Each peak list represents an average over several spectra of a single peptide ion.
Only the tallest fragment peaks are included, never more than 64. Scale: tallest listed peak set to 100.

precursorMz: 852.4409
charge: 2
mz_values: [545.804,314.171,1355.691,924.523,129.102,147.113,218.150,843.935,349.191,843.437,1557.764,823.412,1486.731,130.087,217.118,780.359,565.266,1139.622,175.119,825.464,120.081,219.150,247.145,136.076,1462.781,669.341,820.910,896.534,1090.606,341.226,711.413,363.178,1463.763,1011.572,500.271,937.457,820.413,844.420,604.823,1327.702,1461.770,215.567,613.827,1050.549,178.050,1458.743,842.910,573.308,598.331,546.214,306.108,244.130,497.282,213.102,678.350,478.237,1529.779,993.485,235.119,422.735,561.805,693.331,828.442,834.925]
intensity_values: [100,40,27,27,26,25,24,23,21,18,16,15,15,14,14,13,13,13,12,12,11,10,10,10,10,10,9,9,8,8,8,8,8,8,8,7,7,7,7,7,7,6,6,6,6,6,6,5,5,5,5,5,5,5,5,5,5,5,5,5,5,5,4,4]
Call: AIREQLNVSQSEMAK
ID confidence: 0.99
Runners-up: none
Cleavages seen: 11 of 14
Fragment matches:
129.102: y1-H2O
130.087: y1-NH3
147.113: y1
218.150: y2
341.226: b3
349.191: y3
478.237: y4
497.282: b9-H2O 2+
561.805: b10-NH3 2+
565.266: y5
598.331: b5
604.823: b11-H2O 2+
613.827: b11 2+
669.341: b12-H2O 2+
678.350: b12 2+
693.331: y6
711.413: b6
780.359: y7
825.464: b7
843.437: precursor-H2O 2+
843.935: precursor-NH3 2+
896.534: a8
924.523: b8
993.485: y9
1011.572: b9
1139.622: b10
1327.702: a12
1355.691: b12
1458.743: a13
1486.731: b13
1529.779: a14
1557.764: b14

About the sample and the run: In terms of species, the sample is from Escherichia coli. Fragmentation method: HCD.